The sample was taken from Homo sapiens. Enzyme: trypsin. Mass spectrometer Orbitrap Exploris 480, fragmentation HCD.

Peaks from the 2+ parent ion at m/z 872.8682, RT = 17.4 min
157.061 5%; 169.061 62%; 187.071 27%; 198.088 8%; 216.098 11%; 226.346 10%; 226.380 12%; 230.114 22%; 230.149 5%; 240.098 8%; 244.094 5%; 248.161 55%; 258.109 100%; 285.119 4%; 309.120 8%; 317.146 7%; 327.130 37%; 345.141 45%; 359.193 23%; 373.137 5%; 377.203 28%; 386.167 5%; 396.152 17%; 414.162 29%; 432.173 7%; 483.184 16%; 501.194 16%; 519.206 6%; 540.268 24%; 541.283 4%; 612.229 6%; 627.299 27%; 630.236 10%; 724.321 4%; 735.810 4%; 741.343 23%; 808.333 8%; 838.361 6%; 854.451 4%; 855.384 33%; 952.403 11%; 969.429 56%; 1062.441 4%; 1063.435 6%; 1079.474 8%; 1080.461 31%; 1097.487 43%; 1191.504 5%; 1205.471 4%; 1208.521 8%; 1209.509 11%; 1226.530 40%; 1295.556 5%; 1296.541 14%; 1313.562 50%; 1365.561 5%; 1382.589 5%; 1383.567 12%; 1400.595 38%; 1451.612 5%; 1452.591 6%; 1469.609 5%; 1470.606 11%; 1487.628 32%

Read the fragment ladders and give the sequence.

The precursor appears at m/z 872.8682 with charge 2+; its neutral mass is 1743.722 Da.

The y ladder begins at 19.018 (water plus a proton) and is read from the C-terminus:
y2 248.161: +229.143 = a gap that fits K + T (order open)
y3 377.203: +129.042 = E
y4 540.268: +163.065 = Y
y5 627.299: +87.031 = S
y6 741.343: +114.044 = N
y7 855.384: +114.041 = N
y8 969.429: +114.045 = N
y9 1097.487: +128.058 = Q
y10 1226.530: +129.043 = E
y11 1313.562: +87.032 = S
y12 1400.595: +87.033 = S
y13 1487.628: +87.033 = S
Going from the last y ion to the whole peptide (MH+): 257.10 = a gap that fits A + W, or C(+57.02) + P, or E + Q (order open)

b ions, from the N-terminus, starting at a proton (1.007):
b? 187.071: +186.064 = a gap that fits W, or A + D, or E + G (order open)
b? 258.109: +71.038 = A
b? 345.141: +87.032 = S
b? 432.173: +87.032 = S
b? 519.206: +87.033 = S
b? 1205.471: +686.265 = a stretch of undetermined residues

What the steps support is (186.064 Da)ASSSEQNNNSYE(229.143 Da); they leave the rest open.

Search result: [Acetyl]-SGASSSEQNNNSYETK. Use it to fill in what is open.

- [Acetyl]-SG: calculated 186.064, observed 186.064
- TK: calculated 229.143, observed 229.143
Its calculated mass is 1743.718 Da, and the precursor gives 1743.722.

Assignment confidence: very high
Peak annotations:
* 258.109 = b3
* 169.061 = b2-H2O
* 969.429 = y8
* 248.161 = y2
* 1313.562 = y11
* 345.141 = b4
* 1097.487 = y9
* 1226.530 = y10
* 1400.595 = y12
* 327.130 = b4-H2O
* 855.384 = y7
* 1487.628 = y13
* 1080.461 = y9-NH3
* 414.162 = b5-H2O
* 377.203 = y3
* 627.299 = y5
* 187.071 = b2
* 540.268 = y4
* 359.193 = y3-H2O
* 741.343 = y6
* 230.114 = a3
* 501.194 = b6-H2O
* 1296.541 = y11-NH3
* 1383.567 = y12-NH3
* 1209.509 = y10-NH3
* 216.098 = internal GAS
* 1470.606 = y13-NH3
* 952.403 = y8-NH3
* 630.236 = b7-H2O
* 240.098 = b3-H2O
* 198.088 = internal GAS-H2O
* 1208.521 = y10-H2O
* 1079.474 = y9-H2O
* 317.146 = a4
* 432.173 = b5
* 838.361 = y7-NH3
* 519.206 = b6
* 1295.556 = y11-H2O
* 1382.589 = y12-H2O
* 1469.609 = y13-H2O
* 230.149 = y2-H2O
* 1205.471 = b12
* 735.810 = y13-NH3^2+
* 724.321 = y6-NH3